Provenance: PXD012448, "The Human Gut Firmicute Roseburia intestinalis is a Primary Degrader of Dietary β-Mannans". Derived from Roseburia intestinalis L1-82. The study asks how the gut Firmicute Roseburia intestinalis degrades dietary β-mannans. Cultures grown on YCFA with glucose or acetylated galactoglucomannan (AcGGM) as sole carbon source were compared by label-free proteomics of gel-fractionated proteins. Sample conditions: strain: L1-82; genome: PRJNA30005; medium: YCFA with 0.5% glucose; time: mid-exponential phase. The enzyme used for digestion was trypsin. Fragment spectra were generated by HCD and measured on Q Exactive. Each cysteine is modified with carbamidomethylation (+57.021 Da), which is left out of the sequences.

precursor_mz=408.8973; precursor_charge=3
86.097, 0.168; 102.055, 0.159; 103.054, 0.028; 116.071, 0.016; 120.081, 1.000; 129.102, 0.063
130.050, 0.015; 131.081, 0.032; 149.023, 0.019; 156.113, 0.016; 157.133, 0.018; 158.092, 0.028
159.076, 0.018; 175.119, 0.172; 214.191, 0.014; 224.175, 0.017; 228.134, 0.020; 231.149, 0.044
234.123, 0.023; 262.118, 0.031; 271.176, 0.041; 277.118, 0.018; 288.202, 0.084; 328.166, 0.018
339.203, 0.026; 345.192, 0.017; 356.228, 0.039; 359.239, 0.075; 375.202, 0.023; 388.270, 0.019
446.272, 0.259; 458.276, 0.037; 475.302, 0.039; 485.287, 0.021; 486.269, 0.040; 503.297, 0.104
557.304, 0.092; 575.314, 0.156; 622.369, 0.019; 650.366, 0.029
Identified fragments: [(175.12, "y1"), (288.20, "y2"), (359.24, "y3"), (446.27, "y4"), (575.31, "y5"), (356.23, "b3"), (503.30, "b4"), (650.37, "b5"), (158.09, "y1-NH3"), (271.18, "y2-NH3"), (557.30, "y5-H2O"), (224.18, "b2-H2O"), (339.20, "b3-NH3"), (485.29, "b4-H2O"), (486.27, "b4-NH3"), (214.19, "a2"), (475.30, "a4"), (622.37, "a5"), (131.08, "int SA-CO"), (159.08, "int SA"), (228.13, "int LN"), (234.12, "int NF-CO"), (262.12, "int NF"), (277.12, "int FE"), (375.20, "int LNF"), (86.10, "imm(L/I)"), (102.06, "imm(E)"), (120.08, "imm(F)")]
Putative IDs:
- KLNFFESAIR | 99%
Modifications: none
Share of listed intensity explained: 90%
Bonds covered: 7 of 9
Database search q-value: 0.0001
Measured neutral mass: 1223.670 Da
Residues the ladder does not order: K1-N3